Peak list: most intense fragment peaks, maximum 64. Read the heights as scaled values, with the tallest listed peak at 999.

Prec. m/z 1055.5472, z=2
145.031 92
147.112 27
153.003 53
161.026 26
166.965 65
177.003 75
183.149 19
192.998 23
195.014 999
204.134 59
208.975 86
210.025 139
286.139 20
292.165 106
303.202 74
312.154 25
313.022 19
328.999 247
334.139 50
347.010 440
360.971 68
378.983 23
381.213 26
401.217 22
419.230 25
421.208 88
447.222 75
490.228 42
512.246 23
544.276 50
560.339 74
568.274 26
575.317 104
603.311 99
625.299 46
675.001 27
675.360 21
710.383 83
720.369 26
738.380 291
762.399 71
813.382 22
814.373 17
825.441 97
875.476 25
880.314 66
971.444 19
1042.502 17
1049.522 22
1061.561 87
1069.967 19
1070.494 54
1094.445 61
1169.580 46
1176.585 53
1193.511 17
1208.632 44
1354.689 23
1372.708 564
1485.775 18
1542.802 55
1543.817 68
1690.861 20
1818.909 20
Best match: YKEFGIPVDWLSDTGVVGK
Reliability: very strong
Molecular formula: C99H148N22O29
Calculated monoisotopic mass: 2109.0783 Da
Explained intensity: 39%
Cleavages seen: 14 of 18
Measured neutral mass: 2109.080 Da
Order taken from the database: Y1-K2, P7-V8, T14-V16
Peaks accounted for: y1 at 147.11 | y2 at 204.13 | b2 at 292.17 | y3 at 303.20 | internal-PVD at 312.15 | internal-EFG at 334.14 | b3 at 421.21 | internal-EFGI at 447.22 | y6 at 560.34 | b4 at 568.27 | b5 at 625.30 | y7 at 675.36 | a6 at 710.38 | b6-H2O at 720.37 | b6 at 738.38 | y8 at 762.40 | y9 at 875.48 | b9 at 1049.52 | y10 at 1061.56 | y11 at 1176.59 | y13-H2O at 1354.69 | y13 at 1372.71 | y14 at 1485.78 | y15 at 1542.80 | y15 iso1 at 1543.82 | y17 at 1818.91

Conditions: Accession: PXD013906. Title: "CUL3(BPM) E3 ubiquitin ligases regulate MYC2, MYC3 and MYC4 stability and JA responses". Organism(s): Arabidopsis thaliana. The sample: material: seedlings; genotype: 35S:GFP-BPM6 overexpression; extract: co-immunoprecipitation. Proteins were cut into peptides with trypsin. The mass spectrometer was Q Exactive.